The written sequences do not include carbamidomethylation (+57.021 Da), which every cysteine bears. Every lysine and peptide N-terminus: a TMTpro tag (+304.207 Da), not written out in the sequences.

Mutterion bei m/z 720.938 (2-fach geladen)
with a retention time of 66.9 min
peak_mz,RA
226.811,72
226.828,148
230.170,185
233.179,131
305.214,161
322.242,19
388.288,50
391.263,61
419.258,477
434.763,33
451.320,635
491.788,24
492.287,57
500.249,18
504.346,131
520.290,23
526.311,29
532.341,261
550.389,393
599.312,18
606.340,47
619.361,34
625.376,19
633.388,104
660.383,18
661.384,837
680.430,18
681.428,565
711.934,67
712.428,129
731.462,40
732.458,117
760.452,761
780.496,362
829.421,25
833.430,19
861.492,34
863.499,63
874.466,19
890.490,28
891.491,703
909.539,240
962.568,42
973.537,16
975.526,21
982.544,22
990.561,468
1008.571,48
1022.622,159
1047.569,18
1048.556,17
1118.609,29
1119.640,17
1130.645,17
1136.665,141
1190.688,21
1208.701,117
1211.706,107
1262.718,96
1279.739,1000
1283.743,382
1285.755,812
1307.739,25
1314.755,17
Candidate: NLEVMVK (confident, 99%)
PTMs: only the fixed ones
Elemental formula: C52[13C]14H115N11[15N]4O17S
Theoretical neutral mass: 1439.8667 Da
Share of listed intensity explained: 63%
Bond coverage: 6 of 6
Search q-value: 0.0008
Precursor neutral mass: 1439.861 Da
Residues the ladder does not order: none
Explained peaks:
y1 451.320
y2 550.389
y3 681.428
y4 780.496
y5 909.539
y6 1022.622
b1 419.258
b2 532.341
b3 661.384
b4 760.452
b5 891.491
b6 990.561
b5-NH3 874.466
b6-NH3 973.537
a1 391.263
a2 504.346
a3 633.388
a4 732.458
a5 863.499
a6 962.568
precursor-H2O²⁺ 711.934
precursor-NH3²⁺ 712.428
whole tag 305.214

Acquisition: Enzyme: trypsin. Run on Orbitrap Fusion Lumos.